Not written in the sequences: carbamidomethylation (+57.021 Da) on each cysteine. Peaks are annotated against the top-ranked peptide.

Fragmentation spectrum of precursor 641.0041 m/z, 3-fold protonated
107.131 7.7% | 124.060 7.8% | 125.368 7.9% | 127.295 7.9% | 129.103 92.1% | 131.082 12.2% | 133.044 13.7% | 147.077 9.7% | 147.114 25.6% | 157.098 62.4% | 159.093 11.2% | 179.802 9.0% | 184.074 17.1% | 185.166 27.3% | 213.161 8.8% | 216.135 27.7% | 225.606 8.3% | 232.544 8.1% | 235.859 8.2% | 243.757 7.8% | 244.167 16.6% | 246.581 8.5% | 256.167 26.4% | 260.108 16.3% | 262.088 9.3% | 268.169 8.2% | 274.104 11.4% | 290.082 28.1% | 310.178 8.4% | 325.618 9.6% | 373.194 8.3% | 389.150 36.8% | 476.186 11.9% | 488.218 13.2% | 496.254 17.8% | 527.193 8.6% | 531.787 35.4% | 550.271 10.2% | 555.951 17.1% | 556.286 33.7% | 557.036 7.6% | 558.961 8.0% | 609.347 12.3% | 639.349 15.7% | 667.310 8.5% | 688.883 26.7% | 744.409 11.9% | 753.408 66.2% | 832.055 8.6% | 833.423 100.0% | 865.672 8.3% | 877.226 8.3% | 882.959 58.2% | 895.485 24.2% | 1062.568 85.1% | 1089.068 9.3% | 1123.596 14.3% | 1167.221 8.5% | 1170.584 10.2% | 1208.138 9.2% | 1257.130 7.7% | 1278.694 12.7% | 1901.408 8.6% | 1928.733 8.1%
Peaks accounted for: 147.114 = y1, 310.178 = y2, 496.254 = y3, 609.347 = y4, 1062.568 = y9, 531.787 = y9 2+, 639.349 = y11 2+, 688.883 = y12 2+, 753.408 = y13 2+, 833.423 = y14 2+, 555.951 = y14 3+, 882.959 = y15 2+, 157.098 = b1, 256.167 = b2, 147.077 = y2-NH3 2+, 744.409 = y13-H2O 2+, 129.103 = a1, 185.166 = internal VI-CO, 213.161 = internal VI, 216.135 = internal SK, 260.108 = internal VC, 262.088 = internal CE-CO, 290.082 = internal CE, 389.150 = internal VCE, 476.186 = internal CEVS, 488.218 = internal VCEV, 133.044 = immonium C(cam), 159.093 = immonium W, 556.286 = y14 3+ M+1
Putative peptide: [+43.0058]-LVCEVSKPGAEVIWYK, high
Molecular formula: C88H137N21O25S
Theoretical neutral mass: 1919.9815 Da
Precursor mass error: +4.7 ppm
Explained intensity: 72%
Bond coverage: 10 of 15
Protein: Titin (TTN, Q8WZ42)
Organism: Homo sapiens

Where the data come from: Sampled organism(s): Homo sapiens. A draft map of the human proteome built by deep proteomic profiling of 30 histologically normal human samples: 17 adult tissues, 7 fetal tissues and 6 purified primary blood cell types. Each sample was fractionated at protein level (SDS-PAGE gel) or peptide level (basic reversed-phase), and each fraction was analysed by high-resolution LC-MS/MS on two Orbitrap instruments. Enzyme used for proteolysis: trypsin. Note that fragmentation was by HCD.